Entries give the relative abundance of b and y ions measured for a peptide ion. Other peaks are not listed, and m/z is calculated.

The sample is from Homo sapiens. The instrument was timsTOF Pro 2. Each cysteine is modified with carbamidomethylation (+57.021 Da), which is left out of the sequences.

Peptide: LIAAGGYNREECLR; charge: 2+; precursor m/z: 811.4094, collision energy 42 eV
  227.175   595 [b2]
  298.213   951 [b3]
  369.250   262 [b4]
  426.271   999 [b5]
  448.234   833 [y3]
  577.276   785 [y4]
  706.319   309 [y5]
  1045.542   238 [b10]
  1174.585   262 [b11]

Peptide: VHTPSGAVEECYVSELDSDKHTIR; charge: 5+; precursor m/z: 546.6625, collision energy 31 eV
  338.182   428 [b3]
  389.251   182 [y3]
  486.249   558 [y8++]
  526.310   999 [y4]
  542.791   571 [y9++]
  650.326   272 [b7]
  700.362   597 [y12++]
  749.394   311 [b8]
  856.464   753 [y7]
  1300.649   493 [y11]

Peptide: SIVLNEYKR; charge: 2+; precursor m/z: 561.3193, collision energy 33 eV
  201.123   338 [b2]
  300.192   306 [b3]
  303.214   360 [y2]
  413.276   196 [b4]
  466.277   333 [y3]
  595.320   438 [y4]
  709.363   620 [y5]
  822.447   999 [y6]
  921.515   566 [y7]

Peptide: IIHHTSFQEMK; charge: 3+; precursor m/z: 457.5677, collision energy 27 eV
  364.234   405 [b3]
  407.196   391 [y3]
  501.293   854 [b4]
  535.254   174 [y4]
  572.764   348 [y9++]
  682.323   319 [y5]
  769.355   999 [y6]
  870.403   333 [y7]
  1007.461   362 [y8]

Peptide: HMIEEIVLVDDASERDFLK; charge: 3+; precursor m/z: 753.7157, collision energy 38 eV
  269.107   720 [b2]
  377.184   342 [b6++]
  382.191   594 [b3]
  407.265   90 [y3]
  426.718   387 [b7++]
  447.738   594 [y7++]
  483.256   486 [y8++]
  483.260   846 [b8++]
  511.233   342 [b4]
  522.292   486 [y4]
  540.770   297 [y9++]
  598.283   279 [y10++]
  640.276   486 [b5]
  647.817   90 [y11++]
  647.821   549 [b11++]
  678.393   90 [y5]
  704.359   306 [y12++]
  753.360   432 [b6]
  753.894   108 [y13++]
  807.436   117 [y6]
  852.428   351 [b7]
  869.427   207 [b15++]
  894.468   198 [y7]
  939.478   441 [y16++]
  965.505   369 [y8]
  965.512   459 [b8]
  996.020   414 [y17++]
  1000.475   468 [b17++]
  1057.017   261 [b18++]
  1061.540   396 [y18++]
  1064.581   315 [b9]
  1080.532   999 [y9]
  1195.559   405 [y10]
  1294.627   648 [y11]
  1294.635   117 [b11]
  1407.711   252 [y12]
  1619.864   216 [y14]

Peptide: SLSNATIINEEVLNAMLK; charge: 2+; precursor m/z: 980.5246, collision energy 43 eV
  260.197   108 [y2]
  391.237   441 [y3]
  402.198   117 [b4]
  462.274   234 [y4]
  473.235   711 [b5]
  574.283   486 [b6]
  576.317   621 [y5]
  687.367   207 [b7]
  689.401   216 [y6]
  788.470   999 [y7]
  800.451   126 [b8]
  917.512   351 [y8]
  1046.555   108 [y9]
  1160.598   468 [y10]
  1172.579   288 [b11]
  1273.682   279 [y11]
  1384.732   90 [b13]
  1386.766   108 [y12]
  1487.814   342 [y13]
  1558.851   252 [y14]
  1672.894   432 [y15]

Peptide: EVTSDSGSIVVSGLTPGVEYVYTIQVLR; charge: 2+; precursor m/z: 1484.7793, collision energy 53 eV
  387.271   963 [y3]
  628.414   999 [y5]
  1074.531   357 [b11]
  1161.563   749 [b12]
  1331.669   820 [b14]
  1536.842   749 [y13]

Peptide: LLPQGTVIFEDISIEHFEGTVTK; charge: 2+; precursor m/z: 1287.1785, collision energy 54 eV
  505.298   999 [y5]
  918.468   215 [y8]
  969.577   646 [b9]
  1047.510   588 [y9]
  1160.595   196 [y10]
  1213.646   431 [b11]
  1326.730   411 [b12]
  1360.711   490 [y12]
  1604.780   196 [y14]